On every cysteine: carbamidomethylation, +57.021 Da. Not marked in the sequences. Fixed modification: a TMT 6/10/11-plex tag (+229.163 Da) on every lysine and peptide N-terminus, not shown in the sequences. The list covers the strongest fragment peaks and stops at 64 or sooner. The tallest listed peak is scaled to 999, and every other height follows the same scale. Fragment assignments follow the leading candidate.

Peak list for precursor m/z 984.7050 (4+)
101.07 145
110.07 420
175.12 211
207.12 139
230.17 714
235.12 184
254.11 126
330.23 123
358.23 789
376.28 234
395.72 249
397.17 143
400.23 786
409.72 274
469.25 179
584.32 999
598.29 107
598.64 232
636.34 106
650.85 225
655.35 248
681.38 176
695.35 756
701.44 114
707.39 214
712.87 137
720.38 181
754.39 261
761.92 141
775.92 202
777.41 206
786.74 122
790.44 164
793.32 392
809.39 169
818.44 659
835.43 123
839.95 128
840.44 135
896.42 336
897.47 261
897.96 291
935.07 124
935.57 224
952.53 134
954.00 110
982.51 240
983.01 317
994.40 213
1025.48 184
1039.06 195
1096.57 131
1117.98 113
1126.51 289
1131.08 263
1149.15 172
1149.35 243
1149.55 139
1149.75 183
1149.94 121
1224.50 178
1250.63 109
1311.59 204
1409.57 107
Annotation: {"imm. Q": 101.07, "imm. H": 110.07, "y1": 175.12, "internal PH-CO": 207.12, "tag ion": 230.17, "internal PH": 235.12, "a1": 330.23, "b1": 358.23, "y6^2": 397.17, "y3": 400.23, "b5^2": 409.72, "y4-H3PO4": 469.25, "b3": 584.32, "y5-H3PO4": 598.29, "b14^3": 598.64, "b15^3": 636.34, "b10^2": 650.85, "b16^3": 655.35, "b4": 681.38, "y6-H3PO4": 695.35, "b11^2": 707.39, "b12^2": 775.92, "a5": 790.44, "y6": 793.32, "y7-H3PO4": 809.39, "b5": 818.44, "b13^2": 839.95, "y8-H3PO4": 896.42, "b15^2": 954.00, "b16^2": 982.51, "b16^2+i": 983.01, "y8": 994.40, "b17^2": 1039.06, "b18^2": 1096.57, "y10-H3PO4": 1126.51, "b19-H3PO4^2": 1131.08, "y10": 1224.50, "y12-H3PO4": 1311.59, "y12": 1409.57}
Best hit: QPEPHPGSLQLHQDLGLDS[Phospho]PAGQTESNPES[Phospho]PQR, probability 99%
Share of listed intensity explained: 73%
Bond coverage: 19 of 32
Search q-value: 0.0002
Organism: Rattus norvegicus
Observed mass: 3934.791 Da
Order not fixed by the main ion series: P2-E3, P6-Q10, S19-A21, G22-Q23, T24-E25, S26-N27, P28-S30, P31-Q32

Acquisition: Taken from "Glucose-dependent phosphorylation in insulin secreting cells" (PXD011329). This sample is of Rattus norvegicus origin. Sample conditions: strain: INS-1E; material: cell lysate; medium: Krebs-Ringer bicarbonate HEPES buffer; extract: TiO2 phosphopeptide-enriched; multiplexed conditions: high glucose 16.7 mM and low glucose 2.5 mM at 5, 30 and 60 min. Digestion: trypsin. MS instrument: LTQ Orbitrap Elite.